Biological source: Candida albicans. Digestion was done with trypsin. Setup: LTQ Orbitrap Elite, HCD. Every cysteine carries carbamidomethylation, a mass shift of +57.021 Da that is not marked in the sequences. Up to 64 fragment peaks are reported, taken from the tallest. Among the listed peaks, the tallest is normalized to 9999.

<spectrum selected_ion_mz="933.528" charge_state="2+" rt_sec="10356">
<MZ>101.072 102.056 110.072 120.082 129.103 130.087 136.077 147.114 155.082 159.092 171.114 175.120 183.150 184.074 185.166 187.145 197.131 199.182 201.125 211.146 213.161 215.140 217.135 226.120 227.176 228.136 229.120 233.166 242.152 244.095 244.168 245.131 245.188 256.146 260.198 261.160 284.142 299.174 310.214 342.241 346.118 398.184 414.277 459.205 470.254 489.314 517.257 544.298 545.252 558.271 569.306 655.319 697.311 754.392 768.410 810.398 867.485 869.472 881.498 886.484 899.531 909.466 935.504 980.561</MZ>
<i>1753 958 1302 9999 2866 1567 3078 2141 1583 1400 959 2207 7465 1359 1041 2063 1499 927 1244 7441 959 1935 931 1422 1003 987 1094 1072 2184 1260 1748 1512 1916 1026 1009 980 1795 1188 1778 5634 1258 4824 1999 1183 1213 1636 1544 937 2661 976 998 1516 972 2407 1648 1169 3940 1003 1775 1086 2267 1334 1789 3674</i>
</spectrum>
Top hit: VPLVCGQIIPWNFPLL
ID confidence: 99%
Lower-ranked matches: none close
Explained intensity: 40% | Bonds covered: 9 of 15 | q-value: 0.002 | Organism: Candida albicans | Observed mass: 1865.041 Da | Specificity: one end was not made by the enzyme
Matched peaks:
101.072  Imm-Q
120.082  Imm-F
159.092  Imm-W
197.131  b2
227.176  y2-H2O
245.188  y2
299.174  int. GQI
310.214  b3
342.241  y3
346.118  int. CGQ
398.184  int. PWN
459.205  int. CGQI
489.314  y4
545.252  int. PWNF
569.306  b5
754.392  b7
867.485  b8
869.472  y7-NH3
886.484  y7
980.561  b9